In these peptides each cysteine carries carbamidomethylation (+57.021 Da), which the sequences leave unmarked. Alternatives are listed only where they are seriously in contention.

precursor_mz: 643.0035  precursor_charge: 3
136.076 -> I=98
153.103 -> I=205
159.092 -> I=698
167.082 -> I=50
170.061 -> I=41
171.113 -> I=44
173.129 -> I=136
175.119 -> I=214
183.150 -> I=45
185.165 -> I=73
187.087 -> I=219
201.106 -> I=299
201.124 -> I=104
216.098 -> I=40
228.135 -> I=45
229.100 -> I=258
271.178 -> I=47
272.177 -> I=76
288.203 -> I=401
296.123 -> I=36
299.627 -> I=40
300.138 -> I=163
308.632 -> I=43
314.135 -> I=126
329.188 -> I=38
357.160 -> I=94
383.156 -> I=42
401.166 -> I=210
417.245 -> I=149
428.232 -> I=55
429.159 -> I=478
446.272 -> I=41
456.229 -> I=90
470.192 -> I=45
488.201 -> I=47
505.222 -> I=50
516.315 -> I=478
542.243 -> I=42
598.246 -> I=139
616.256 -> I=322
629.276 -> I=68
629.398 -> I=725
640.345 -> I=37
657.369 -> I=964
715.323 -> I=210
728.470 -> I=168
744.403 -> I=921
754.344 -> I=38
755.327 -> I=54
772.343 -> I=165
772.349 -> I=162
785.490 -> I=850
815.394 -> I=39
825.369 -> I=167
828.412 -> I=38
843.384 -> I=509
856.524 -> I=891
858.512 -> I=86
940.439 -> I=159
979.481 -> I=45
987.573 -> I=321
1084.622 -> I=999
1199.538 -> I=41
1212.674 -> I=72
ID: PTDSSQVGAPMAGVLVELR [near certain, 99%]
Modifications: none; Chemical formula: C82H139N23O28S; Monoisotopic mass: 1925.9881 Da; Mass error: +0.3 ppm; Intensity explained: 64%; Protein's organism: Sordaria macrospora; Order taken from the database: P1-D3
Ion assignments:
175.119	y1
288.203	y2
417.245	y3
516.315	y4
629.398	y5
728.470	y6
785.490	y7
856.524	y8
987.573	y9
1084.622	y10
1212.674	y12
314.135	b3
401.166	b4
488.201	b5
616.256	b6
715.323	b7
772.349	b8
843.384	b9
940.439	b10
1199.538	b13
271.178	y2-NH3
296.123	b3-H2O
383.156	b4-H2O
470.192	b5-H2O
598.246	b6-H2O
754.344	b8-H2O
755.327	b8-NH3
825.369	b9-H2O
171.113	a2
815.394	a9
201.106	int PM-CO
216.098	int SQ
228.135	int QV
229.100	int PM
300.138	int APM
357.160	int GAPM
456.229	int PMAGV

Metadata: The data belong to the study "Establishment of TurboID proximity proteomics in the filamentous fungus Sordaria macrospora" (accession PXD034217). The sample originates from Sordaria macrospora. Experimental condition: material: mycelium; medium: Sordaria Westergaard's medium with 50 nM biotin and 40 mg/L arginine; time: 4 days growth; treatment: biotin boost 10 µM, 30 min; extract: biotin affinity purification (Strep-Tactin). The digestion used trypsin. Spectrometer: Q Exactive HF. Fragment peaks have been charge-reduced to 1+ wherever their charge could be determined.